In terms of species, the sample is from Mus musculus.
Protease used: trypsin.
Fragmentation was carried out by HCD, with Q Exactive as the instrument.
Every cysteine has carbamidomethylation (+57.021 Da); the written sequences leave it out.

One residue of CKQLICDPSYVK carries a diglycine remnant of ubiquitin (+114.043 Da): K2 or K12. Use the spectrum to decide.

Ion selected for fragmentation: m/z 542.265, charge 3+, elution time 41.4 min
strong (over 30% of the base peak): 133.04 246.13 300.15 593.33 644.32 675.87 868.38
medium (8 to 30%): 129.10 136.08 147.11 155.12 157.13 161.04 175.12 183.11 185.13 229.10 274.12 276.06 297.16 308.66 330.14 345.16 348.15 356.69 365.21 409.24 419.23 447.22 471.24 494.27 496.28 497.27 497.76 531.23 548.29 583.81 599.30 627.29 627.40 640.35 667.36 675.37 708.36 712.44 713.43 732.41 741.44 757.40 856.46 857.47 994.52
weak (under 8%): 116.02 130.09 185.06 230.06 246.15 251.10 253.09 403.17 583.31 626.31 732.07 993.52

It is K2, and not K12, that fits y5 at 593.33, b4 at 644.32 and y7 at 868.38. The modified site is K2, giving CK[GG]QLICDPSYVK.

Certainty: firm
Fragment ions: y1-H2O 129.10 | y1-NH3 130.09 | a1 133.04 | Y immonium 136.08 | y1 147.11 | y5++ 297.16 | int PSY-H2O 330.14 | int PSY 348.15 | b2 403.17 | y3 409.24 | int PSYV 447.22 | y4 496.28 | b3 531.23 | y5 593.33 | b4-H2O 626.31 | b4-NH3 627.29 | b4 644.32 | y6 708.36 | b5 757.40 | y7 868.38